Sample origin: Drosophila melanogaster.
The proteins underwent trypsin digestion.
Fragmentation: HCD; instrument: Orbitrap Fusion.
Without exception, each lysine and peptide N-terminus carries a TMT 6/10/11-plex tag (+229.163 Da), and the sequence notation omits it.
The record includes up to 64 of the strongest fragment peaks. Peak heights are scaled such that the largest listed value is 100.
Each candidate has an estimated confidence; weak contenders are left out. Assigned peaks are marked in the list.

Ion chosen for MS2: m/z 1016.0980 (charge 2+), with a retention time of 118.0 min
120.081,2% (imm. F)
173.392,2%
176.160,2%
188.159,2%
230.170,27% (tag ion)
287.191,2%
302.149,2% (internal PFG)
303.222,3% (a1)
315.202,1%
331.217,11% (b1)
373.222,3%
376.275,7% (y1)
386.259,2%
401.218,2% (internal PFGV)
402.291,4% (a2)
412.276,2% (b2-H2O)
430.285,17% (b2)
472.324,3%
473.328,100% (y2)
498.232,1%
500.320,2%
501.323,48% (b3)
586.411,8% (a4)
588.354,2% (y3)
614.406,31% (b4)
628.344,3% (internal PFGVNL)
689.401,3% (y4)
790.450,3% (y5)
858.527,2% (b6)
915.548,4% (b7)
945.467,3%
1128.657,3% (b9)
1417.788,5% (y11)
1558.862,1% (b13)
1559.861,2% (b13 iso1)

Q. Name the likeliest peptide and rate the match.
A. TVALPFGVNLTTDPK - firm